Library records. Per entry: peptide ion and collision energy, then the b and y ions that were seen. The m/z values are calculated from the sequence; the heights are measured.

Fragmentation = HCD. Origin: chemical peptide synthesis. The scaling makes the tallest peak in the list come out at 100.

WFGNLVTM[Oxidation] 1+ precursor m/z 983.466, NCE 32
```
166.053, 43.0 <y1+>
267.101, 100.0 <y2+>
334.155, 29.0 <b2+>
391.176, 24.0 <b3+>
505.219, 43.0 <b4+>
618.303, 54.0 <b5+>
717.372, 35.0 <b6+>
```

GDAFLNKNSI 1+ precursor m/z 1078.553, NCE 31
```
244.093, 86.0 <b3+>
391.161, 78.0 <b4+>
461.272, 100.0 <y4+>
504.245, 53.0 <b5+>
575.315, 77.0 <y5+>
618.288, 20.0 <b6+>
688.399, 42.0 <y6+>
746.383, 21.0 <b7+>
835.467, 11.0 <y7+>
860.426, 62.0 <b8+>
906.504, 18.0 <y8+>
947.458, 27.0 <b9+>
```

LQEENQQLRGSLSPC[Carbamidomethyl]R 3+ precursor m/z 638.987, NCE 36
```
175.119, 8.0 <y1+>
242.150, 16.0 <b2+>
371.193, 2.0 <b3+>
432.202, 9.0 <y3+>
466.740, 5.0 <y8++>
519.234, 6.0 <y4+>
523.282, 6.0 <y9++>
587.311, 8.0 <y10++>
632.318, 3.0 <y5+>
651.341, 8.0 <y11++>
708.362, 24.0 <y12++>
719.350, 2.0 <y6+>
772.884, 32.0 <y13++>
776.372, 11.0 <y7+>
837.405, 100.0 <y14++>
901.434, 14.0 <y15++>
```

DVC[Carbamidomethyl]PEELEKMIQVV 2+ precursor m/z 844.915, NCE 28
```
118.086, 15.4 <y1+>
215.103, 38.5 <b2+>
217.155, 46.1 <y2+>
345.213, 34.6 <y3+>
375.133, 100.0 <b3+>
616.270, 15.4 <b10++>
657.852, 53.9 <y11++>
672.812, 19.2 <b11++>
717.433, 19.2 <y6+>
730.271, 23.1 <b6+>
736.842, 38.5 <b12++>
737.868, 61.5 <y12++>
786.376, 38.5 <b13++>
846.475, 19.2 <y7+>
959.559, 19.2 <y8+>
972.398, 19.2 <b8+>
1088.602, 11.5 <y9+>
1100.493, 11.5 <b9+>
1231.533, 26.9 <b10+>
1314.697, 57.7 <y11+>
1344.617, 34.6 <b11+>
1472.676, 11.5 <b12+>
```

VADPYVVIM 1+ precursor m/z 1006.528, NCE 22
```
461.279, 2.0 <y4+>
546.256, 14.0 <b5+>
645.324, 79.0 <b6+>
721.395, 15.0 <y6+>
744.393, 100.0 <b7+>
836.422, 3.0 <y7+>
857.477, 66.0 <b8+>
```

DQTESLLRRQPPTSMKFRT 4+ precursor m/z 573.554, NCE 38
```
120.066, 7.0 <y1+>
244.093, 19.0 <b2+>
276.167, 6.0 <y2+>
341.689, 3.0 <y5++>
385.205, 3.0 <y6++>
423.235, 28.0 <y3+>
532.781, 9.0 <y9++>
550.296, 8.0 <b9++>
551.330, 24.0 <y4+>
577.666, 2.0 <y14+++>
606.677, 22.0 <y15+++>
614.326, 3.0 <b10++>
649.691, 54.0 <y16+++>
674.861, 2.0 <y11++>
682.370, 10.0 <y5+>
683.374, 100.0 <y17+++>
726.060, 3.0 <y18+++>
752.912, 1.0 <y12++>
769.403, 9.0 <y6+>
805.418, 5.0 <b14++>
870.450, 4.0 <y7+>
909.512, 1.0 <y15++>
967.503, 7.0 <y8+>
1064.556, 5.0 <y9+>
```

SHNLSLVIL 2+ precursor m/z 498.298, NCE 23
```
132.102, 14.0 <y1+>
245.186, 32.0 <y2+>
326.674, 2.0 <b6++>
344.254, 1.0 <y3+>
376.208, 16.0 <b7++>
432.751, 8.0 <b8++>
452.225, 2.0 <b4+>
539.257, 2.0 <b5+>
652.341, 22.0 <b6+>
751.410, 100.0 <b7+>
864.494, 20.0 <b8+>
```